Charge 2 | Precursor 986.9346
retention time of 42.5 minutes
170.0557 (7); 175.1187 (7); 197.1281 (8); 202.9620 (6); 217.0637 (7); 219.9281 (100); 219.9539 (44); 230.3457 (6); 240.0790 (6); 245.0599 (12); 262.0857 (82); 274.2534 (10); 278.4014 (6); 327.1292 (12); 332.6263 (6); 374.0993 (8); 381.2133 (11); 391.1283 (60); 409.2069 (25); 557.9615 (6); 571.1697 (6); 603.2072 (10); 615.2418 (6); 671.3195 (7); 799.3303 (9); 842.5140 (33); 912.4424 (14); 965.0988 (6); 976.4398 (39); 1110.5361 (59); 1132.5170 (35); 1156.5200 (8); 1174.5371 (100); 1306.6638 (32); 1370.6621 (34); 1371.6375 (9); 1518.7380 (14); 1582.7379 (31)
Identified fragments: 1174.5371 is y10; 262.0857 is b2; 391.1283 is b3; 1110.5361 is y10-CH4SO; 976.4398 is y8; 1370.6621 is y12; 1306.6638 is y12-CH4SO; 1582.7379 is y14; 409.2069 is int. PDPV; 1518.7380 is y14-CH4SO; 912.4424 is y8-CH4SO; 327.1292 is b3-CH4SO; 245.0599 is b2-NH3; 603.2072 is b5; 799.3303 is b7; 374.0993 is b3-NH3; 1156.5200 is y10-H2O; 197.1281 is int. PV
Candidate peptides:
  M[Oxidation]NEPDPVPTPEQQAEM[Oxidation]K [probable]
Modifications: oxidation on M1 and oxidation on M16
Formula: C81H129N21O32S2
Monoisotopic mass: 1971.8554 Da
Intensity explained: 63%
Cleavages seen: 5 of 16
Precursor neutral mass: 1971.855 Da
Residues whose order the peaks leave open: M1-N2, P4-D5, P6-V7, P8-T9, P10-K17

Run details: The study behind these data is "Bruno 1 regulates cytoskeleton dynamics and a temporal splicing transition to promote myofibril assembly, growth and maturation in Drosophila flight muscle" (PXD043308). The sample was taken from Drosophila melanogaster. Conditions of this sample: material: flight muscle. The protein sample was treated with trypsin for digestion. Instrument: Q Exactive HF (fragmentation by HCD).